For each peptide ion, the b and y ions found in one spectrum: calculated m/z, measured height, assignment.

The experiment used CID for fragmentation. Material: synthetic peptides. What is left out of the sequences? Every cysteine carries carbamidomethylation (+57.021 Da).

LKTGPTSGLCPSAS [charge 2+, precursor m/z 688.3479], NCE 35
242.186   7 b2 / 264.119   2 y3 / 343.234   8 b3
361.172   44 y4 / 371.708   1 b8^2 / 400.255   4 b4
428.250   2 b9^2 / 497.308   8 b5 / 508.266   2 b10^2
521.202   32 y5 / 556.792   7 b11^2 / 598.356   11 b6
600.308   21 b12^2 / 631.806   9 y13^2 / 634.286   8 y6
635.827   32 b13^2 / 742.409   5 b8 / 778.340   10 y8
855.493   35 b9 / 879.388   2 y9 / 976.440   7 y10
1015.524   100 b10 / 1033.462   6 y11 / 1134.510   29 y12
1199.609   2 b12

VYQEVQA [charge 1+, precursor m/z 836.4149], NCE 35
391.198   5 b3 / 446.225   3 y4 / 520.240   27 b4
574.283   9 y5 / 619.309   100 b5 / 747.367   63 b6

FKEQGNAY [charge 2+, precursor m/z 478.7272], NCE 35
182.081   76 y1 / 253.118   31 y2 / 276.171   24 b2
367.161   3 y3 / 388.190   21 b7^2 / 405.213   10 b3
424.183   29 y4 / 533.272   26 b4 / 552.241   25 y5
590.293   4 b5 / 681.284   21 y6 / 704.336   19 b6
775.373   100 b7 / 809.379   7 y7

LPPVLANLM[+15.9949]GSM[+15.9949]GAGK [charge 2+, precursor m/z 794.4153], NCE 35
275.171   1 y3 / 308.197   2 b3 / 332.193   5 y4
407.265   21 b4 / 479.228   7 y5 / 520.349   25 b5
566.260   6 y6 / 591.386   26 b6 / 623.282   27 y7
689.347   47 y14^2 / 705.429   24 b7 / 737.873   100 y15^2
770.317   28 y8 / 818.513   11 b8 / 883.401   18 y9
965.549   13 b9 / 997.444   44 y10 / 1022.570   4 b10
1068.481   54 y11 / 1109.602   4 b11 / 1181.565   25 y12
1256.638   6 b12 / 1280.634   5 y13 / 1313.659   13 b13
1377.687   60 y14 / 1384.696   13 b14 / 1441.718   5 b15

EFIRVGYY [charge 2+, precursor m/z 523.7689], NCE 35
182.081   100 y1 / 277.118   9 b2 / 345.145   55 y2
385.713   5 y6^2 / 390.202   5 b3 / 402.166   41 y3
433.232   11 b7^2 / 501.234   66 y4 / 546.303   9 b4
645.372   9 b5 / 657.336   82 y5 / 702.393   7 b6
770.420   20 y6 / 865.457   25 b7

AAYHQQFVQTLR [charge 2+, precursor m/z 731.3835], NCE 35
288.203   3 y2 / 389.251   10 y3 / 443.204   17 b4
510.285   3 y8^2 / 517.309   26 y4 / 571.262   26 b5
578.815   100 y9^2 / 616.378   25 y5 / 644.328   1 b11^2
660.346   59 y10^2 / 695.865   12 y11^2 / 699.321   17 b6
763.446   33 y6 / 846.389   12 b7 / 891.505   64 y7
945.458   16 b8 / 1019.563   94 y8 / 1073.516   8 b9
1156.622   13 y9 / 1174.564   2 b10 / 1287.648   4 b11
1319.686   1 y10

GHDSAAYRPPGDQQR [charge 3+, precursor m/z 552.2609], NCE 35
195.088   13 b2 / 310.115   5 b3 / 397.147   3 b4
399.199   2 y7^2 / 429.696   4 b8^2 / 431.236   11 y3
468.184   4 b5 / 477.249   2 y8^2 / 539.221   4 b6
546.263   9 y4 / 558.781   2 y9^2 / 594.299   18 y10^2
612.773   5 b12^2 / 629.818   14 y11^2 / 673.334   42 y12^2
702.284   1 b7 / 730.847   100 y13^2 / 740.832   1 b14^2
797.390   4 y7

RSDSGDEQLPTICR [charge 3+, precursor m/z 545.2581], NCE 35
323.671   54 y5^2 / 335.150   4 y2 / 374.149   3 b7^2
380.213   8 y6^2 / 438.178   21 b8^2 / 444.242   1 y7^2
448.234   5 y3 / 494.720   95 b9^2 / 503.221   1 b5
508.763   1 y8^2 / 549.281   1 y4 / 593.770   2 b11^2
618.248   2 b6 / 646.334   100 y5 / 650.312   3 b12^2
730.328   3 b13^2 / 747.290   3 b7 / 759.418   4 y6
875.349   22 b8 / 988.433   21 b9

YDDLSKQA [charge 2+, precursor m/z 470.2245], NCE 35
218.114   16 y2 / 279.098   62 b2 / 346.208   20 y3
361.671   2 b6^2 / 388.693   2 y7^2 / 394.124   47 b3
425.701   71 b7^2 / 433.241   67 y4 / 507.209   19 b4
546.325   25 y5 / 594.241   17 b5 / 661.352   100 y6
722.336   47 b6 / 776.378   18 y7 / 850.394   14 b7